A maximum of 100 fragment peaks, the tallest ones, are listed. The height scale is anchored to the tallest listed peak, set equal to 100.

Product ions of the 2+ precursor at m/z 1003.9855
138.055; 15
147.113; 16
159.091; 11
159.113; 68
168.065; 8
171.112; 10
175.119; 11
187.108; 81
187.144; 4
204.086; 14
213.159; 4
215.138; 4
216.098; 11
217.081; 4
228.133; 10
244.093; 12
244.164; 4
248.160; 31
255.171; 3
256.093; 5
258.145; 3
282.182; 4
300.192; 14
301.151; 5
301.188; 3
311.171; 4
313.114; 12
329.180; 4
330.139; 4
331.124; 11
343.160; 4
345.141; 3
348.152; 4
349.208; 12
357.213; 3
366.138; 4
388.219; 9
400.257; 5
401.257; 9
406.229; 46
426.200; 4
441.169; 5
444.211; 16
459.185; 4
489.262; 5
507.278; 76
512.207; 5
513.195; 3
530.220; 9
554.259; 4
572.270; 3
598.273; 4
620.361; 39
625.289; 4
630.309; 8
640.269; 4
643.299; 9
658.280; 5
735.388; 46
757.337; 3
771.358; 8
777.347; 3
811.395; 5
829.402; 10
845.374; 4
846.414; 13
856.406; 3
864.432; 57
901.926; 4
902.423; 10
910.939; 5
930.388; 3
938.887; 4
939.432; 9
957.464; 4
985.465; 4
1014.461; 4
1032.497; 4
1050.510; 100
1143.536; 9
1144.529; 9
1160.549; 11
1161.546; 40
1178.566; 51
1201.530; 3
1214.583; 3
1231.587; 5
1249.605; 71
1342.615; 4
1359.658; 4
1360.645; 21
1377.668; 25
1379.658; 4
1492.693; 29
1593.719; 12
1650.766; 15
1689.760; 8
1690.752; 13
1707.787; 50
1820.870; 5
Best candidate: SVIGGTDQAQWEDITGTTK
Assignment confidence: 99%
Next best: n/a
Theoretical neutral mass: 2005.9593 Da
Precursor error: -1.4 ppm
Share of listed intensity explained: 80%
Cleavages seen: 16 of 18
From protein: Ankyrin-1 (ANK1, P16157)
Position in protein: 1175-1193
Organism: Homo sapiens
Neutral mass: 2005.956 Da
Peptide ends: one end was not made by the enzyme
Ion assignments:
y(1): 147.113
Imm-W: 159.091
a(2): 159.113
internal-IG: 171.112
b(2): 187.108
internal-IT-CO: 187.144
internal-VI: 213.159
internal-IT: 215.138
internal-GGT: 216.098
internal-TD: 217.081
internal-IGG: 228.133
internal-DQ: 244.093
y(2): 248.160
b(3)-H2O: 282.182
b(3): 300.192
internal-IGGT: 329.180
internal-GGTD: 331.124
internal-TDQ: 345.141
y(3): 349.208
b(4): 357.213
y(4)-H2O: 388.219
y(4): 406.229
y(5)-H2O: 489.262
y(5): 507.278
y(6): 620.361
b(7): 630.309
y(7): 735.388
b(9)-H2O: 811.395
b(9): 829.402
y(8)-H2O: 846.414
y(8): 864.432
y(17)-H2O^2: 901.926
y(17)-NH3^2: 902.423
y(17)^2: 910.939
b(10): 957.464
y(9)-H2O: 1032.497
y(9): 1050.510
b(11): 1143.536
y(10)-H2O: 1160.549
y(10)-NH3: 1161.546
y(10): 1178.566
y(11)-H2O: 1231.587
y(11): 1249.605
y(12)-H2O: 1359.658
y(12)-NH3: 1360.645
y(12): 1377.668
y(13): 1492.693
y(15): 1650.766
y(16)-H2O: 1689.760
y(16)-NH3: 1690.752
y(16): 1707.787
y(17): 1820.870

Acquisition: Organism of origin: Homo sapiens. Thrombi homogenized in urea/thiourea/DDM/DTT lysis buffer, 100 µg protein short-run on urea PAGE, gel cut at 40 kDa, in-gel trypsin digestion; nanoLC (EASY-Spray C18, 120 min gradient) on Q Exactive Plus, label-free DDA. Sample conditions: material: cerebral thrombus; clinical group: acute ischemic stroke with large vessel occlusion; treatment: mechanical thrombectomy; extract: gel portion 130-40 kDa, in-gel tryptic digest. Protein cleavage by trypsin. Precursors were fragmented using HCD.